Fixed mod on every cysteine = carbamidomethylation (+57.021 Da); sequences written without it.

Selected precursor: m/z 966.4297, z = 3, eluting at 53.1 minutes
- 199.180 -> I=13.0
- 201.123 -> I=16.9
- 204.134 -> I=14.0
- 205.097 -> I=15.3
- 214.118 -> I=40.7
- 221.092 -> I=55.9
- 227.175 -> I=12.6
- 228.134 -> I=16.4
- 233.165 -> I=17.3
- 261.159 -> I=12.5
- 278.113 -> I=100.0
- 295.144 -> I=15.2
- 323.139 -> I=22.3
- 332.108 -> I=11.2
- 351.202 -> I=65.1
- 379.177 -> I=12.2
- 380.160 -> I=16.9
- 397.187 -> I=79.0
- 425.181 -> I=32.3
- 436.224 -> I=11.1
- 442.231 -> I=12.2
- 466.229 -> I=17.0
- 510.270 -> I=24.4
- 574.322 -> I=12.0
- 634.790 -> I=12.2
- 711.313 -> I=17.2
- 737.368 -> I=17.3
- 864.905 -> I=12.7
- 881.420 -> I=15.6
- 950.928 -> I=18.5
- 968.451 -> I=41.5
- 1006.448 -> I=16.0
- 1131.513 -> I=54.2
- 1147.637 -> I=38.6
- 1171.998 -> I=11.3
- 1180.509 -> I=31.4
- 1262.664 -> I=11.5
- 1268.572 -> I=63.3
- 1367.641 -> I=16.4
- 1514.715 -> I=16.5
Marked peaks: internal-IS (201.123), internal-GF (205.097), b2+ (221.092), internal-LN (228.134), internal-FI-CO (233.165), internal-FI (261.159), b3+ (278.113), internal-SDE (332.108), y3+ (351.202), a4+ (397.187), b4+ (425.181), y4+ (466.229), y11++ (634.790), y6+ (711.313), y15++ (864.905), y8+ (881.420), y17++ (950.928), y9+ (968.451), y18-NH3++ (1006.448), y10+ (1131.513), y21-NH3++ (1171.998), y21++ (1180.509), y11+ (1268.572), y12+ (1367.641), y13+ (1514.715)
Sequences that fit:
1. GYGFISDEQGN(+0.98)DVFVHYSGLNMDGFK (prob. 95%)
Modified residues: deamidation on N11; Elemental formula: C130H181N31O43S; Calculated monoisotopic mass: 2896.2650 Da; Explained intensity: 74%; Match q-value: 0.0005; Organism: Roseburia intestinalis; Order not shown by the fragments: G1-Y2, S6-Q9, G10-N11, D12-V13, G19-L20, N21-M22, G24-K26

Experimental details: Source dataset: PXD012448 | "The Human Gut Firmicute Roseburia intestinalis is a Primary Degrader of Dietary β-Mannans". Taxon: Roseburia intestinalis L1-82. Mid-exponential cultures; bead-beating lysis, TCA precipitation, SDS-PAGE cut into five slices, in-gel tryptic digestion, C18 ZipTip desalting; nanoLC-MS/MS on Q Exactive; MaxQuant label-free quantification. Sample details: strain: L1-82; genome: PRJNA30005; medium: YCFA with 0.5% glucose; time: mid-exponential phase. Peptides were generated by digestion with trypsin. Acquired on Q Exactive with HCD.